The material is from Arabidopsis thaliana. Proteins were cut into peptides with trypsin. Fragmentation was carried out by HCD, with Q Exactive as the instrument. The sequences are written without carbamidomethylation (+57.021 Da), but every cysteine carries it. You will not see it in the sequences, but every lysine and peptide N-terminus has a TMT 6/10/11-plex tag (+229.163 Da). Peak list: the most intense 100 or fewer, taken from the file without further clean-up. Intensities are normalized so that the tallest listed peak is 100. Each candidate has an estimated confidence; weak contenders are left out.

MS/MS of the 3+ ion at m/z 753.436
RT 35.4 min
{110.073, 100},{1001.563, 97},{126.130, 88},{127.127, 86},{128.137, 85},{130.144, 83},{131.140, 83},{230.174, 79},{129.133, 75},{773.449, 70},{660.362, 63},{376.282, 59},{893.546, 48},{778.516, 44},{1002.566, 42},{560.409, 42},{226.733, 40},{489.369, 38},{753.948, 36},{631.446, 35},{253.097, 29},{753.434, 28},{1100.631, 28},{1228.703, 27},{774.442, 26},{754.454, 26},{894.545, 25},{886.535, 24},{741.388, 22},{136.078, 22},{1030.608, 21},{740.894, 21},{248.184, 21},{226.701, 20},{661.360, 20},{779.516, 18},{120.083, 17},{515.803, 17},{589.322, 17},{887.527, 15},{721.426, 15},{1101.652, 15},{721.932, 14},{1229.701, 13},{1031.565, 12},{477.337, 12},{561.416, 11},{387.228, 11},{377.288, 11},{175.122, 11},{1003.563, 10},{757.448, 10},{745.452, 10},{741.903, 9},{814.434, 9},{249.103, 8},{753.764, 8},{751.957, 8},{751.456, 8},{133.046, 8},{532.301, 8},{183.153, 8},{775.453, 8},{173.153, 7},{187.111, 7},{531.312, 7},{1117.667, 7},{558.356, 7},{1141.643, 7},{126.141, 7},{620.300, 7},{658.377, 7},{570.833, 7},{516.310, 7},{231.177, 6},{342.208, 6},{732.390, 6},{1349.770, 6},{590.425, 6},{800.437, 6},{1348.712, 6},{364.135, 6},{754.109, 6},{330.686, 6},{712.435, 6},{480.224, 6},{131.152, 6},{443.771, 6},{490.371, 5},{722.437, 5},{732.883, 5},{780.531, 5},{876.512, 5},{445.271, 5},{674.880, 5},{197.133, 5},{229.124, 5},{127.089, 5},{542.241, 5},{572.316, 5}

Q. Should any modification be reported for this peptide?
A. None to report.

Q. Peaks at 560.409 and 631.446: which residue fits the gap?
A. The two peaks differ by 71.037; this matches alanine (A), residue mass 71.037.

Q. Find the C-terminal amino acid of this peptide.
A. K = lysine.

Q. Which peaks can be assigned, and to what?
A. {"110.073": "imm. H", "120.083": "imm. F", "126.130": "tag reporter", "127.127": "tag reporter", "128.137": "tag reporter", "129.133": "tag reporter", "130.144": "tag reporter", "131.140": "tag reporter", "131.152": "tag reporter", "229.124": "internal-LD", "230.174": "cleaved tag", "231.177": "cleaved tag isotope", "253.097": "internal-HD", "342.208": "internal-LLD", "376.282": "y1", "377.288": "y1 isotope", "445.271": "b2", "480.224": "internal-DVQH", "489.369": "y2", "490.371": "y2 isotope", "515.803": "y7²⁺", "516.310": "y7²⁺ isotope", "532.301": "b3", "560.409": "y3", "561.416": "y3 isotope", "570.833": "y8-H2O²⁺", "589.322": "b4", "631.446": "y4", "660.362": "b5", "661.360": "b5 isotope", "732.390": "b12-NH3²⁺", "732.883": "b12-NH3²⁺ isotope", "740.894": "b12²⁺", "741.388": "b12²⁺ isotope", "745.452": "a6", "753.434": "parent³⁺", "753.764": "parent³⁺ isotope", "754.109": "parent³⁺ 2nd isotope", "773.449": "b6", "774.442": "b6 isotope", "775.453": "b6 2nd isotope", "778.516": "y5", "779.516": "y5 isotope", "780.531": "y5 2nd isotope", "814.434": "b13²⁺", "876.512": "y6-NH3", "886.535": "b7", "887.527": "b7 isotope", "893.546": "y6", "894.545": "y6 isotope", "1001.563": "b8", "1002.566": "b8 isotope", "1003.563": "b8 2nd isotope", "1030.608": "y7", "1100.631": "b9", "1101.652": "b9 isotope", "1141.643": "y8-NH3", "1228.703": "b10", "1229.701": "b10 isotope", "1348.712": "b11-NH3"}

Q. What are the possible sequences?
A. SQSGALLDVQHDFAALK, very strong, 99%

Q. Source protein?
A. Threonine synthase 2, chloroplastic (TS2, Q9SSP5), residues 96 to 112 (other genes whose proteins hold it: 1).

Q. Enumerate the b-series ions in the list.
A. b2, b3, b4, b5, b6, b7, b8, b9, b10, b12 and b13.